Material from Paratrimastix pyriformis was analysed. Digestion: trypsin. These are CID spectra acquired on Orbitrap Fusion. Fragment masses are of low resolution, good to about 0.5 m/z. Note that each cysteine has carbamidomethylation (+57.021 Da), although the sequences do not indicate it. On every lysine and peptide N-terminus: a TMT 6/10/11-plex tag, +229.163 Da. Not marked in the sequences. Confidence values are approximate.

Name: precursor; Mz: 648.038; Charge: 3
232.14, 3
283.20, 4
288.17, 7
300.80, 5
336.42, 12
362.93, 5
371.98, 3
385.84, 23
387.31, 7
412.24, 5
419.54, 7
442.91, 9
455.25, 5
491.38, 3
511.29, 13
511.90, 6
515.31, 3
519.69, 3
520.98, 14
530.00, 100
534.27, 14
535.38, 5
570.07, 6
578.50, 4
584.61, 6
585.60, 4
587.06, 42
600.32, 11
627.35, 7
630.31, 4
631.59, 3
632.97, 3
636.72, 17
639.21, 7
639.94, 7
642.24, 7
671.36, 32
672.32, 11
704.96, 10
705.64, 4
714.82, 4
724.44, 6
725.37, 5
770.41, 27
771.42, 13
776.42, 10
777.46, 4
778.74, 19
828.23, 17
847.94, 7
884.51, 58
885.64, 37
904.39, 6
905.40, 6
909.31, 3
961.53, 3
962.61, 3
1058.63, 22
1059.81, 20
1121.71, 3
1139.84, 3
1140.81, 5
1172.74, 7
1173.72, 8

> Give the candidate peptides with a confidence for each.
EIQAVNPGQEIFVIR [0.99]

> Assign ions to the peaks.
y2 (288.17) | y3 (387.31) | y4 (534.27) | y6 (776.42) | y8 (961.53) | y9 (1058.63) | y9(2+) (530.00) | y10 (1172.74) | y10(2+) (587.06) | y11(2+) (636.72) | b3 (600.32) | b4 (671.36) | b4(2+) (336.42) | b5 (770.41) | b5(2+) (385.84) | b6(2+) (442.91) | b7(2+) (491.38) | b11(2+) (704.96) | b12(2+) (778.74) | b13(2+) (828.23) | y9-H2O(2+) (520.98) | b6 or b14(2+) (884.51) | y4 13C (535.38) | b4 13C (672.32) | b5 13C (771.42) | y6 13C (777.46)

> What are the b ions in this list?
b3, b4, b5, b6, b7, b11, b12 and b13.

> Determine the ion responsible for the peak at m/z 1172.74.
The peak at m/z 1172.74 belongs to y10, i.e. the last 10 residues (NPGQEIFVIR), charge 1+.

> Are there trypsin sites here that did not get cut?
Zero missed sites.

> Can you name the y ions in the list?
y2, y3, y4, y6, y8, y9, y10 and y11.